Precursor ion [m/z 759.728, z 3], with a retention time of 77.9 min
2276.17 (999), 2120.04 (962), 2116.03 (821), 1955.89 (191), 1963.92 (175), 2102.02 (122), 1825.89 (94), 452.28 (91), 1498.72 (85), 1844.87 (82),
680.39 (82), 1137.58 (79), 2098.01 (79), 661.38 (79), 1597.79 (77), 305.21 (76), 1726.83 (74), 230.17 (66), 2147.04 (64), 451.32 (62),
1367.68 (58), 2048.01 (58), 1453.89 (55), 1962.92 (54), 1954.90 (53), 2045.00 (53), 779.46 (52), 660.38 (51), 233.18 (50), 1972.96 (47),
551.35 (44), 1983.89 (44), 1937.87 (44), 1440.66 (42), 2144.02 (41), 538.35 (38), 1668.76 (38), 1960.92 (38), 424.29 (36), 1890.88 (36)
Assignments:
y1 +K(+304.21): 451.32
y2 +S: 538.35
y9: 1367.68
y10 +M: 1498.72
y11 +V: 1597.79
y12 +E: 1726.83
y13 +V: 1825.89
b1 +(+304.21)-F: 452.28
b2 +V: 551.35
b3 +E: 680.39
b4 +V: 779.46
a1: 424.29
cleaved tag: 305.21
Top candidate: (+304.21)-FVEVMTEYNATQSK(+304.21) + a sodium ion in place of a proton (+21.982 Da) (site open)
Confidence: tentative, 40%
Next best: another sequence or form - tentative, 60%

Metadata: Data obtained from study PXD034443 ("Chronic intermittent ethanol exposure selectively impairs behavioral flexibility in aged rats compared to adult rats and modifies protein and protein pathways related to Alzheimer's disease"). Material from Rattus norvegicus was analysed. Experimental condition: material: hippocampus; time: aged (70 weeks old at start); tmt mix: ethanol gavage and water gavage rats; fraction: 7. Proteolysis: trypsin. Instrument for these spectra: Q Exactive HF.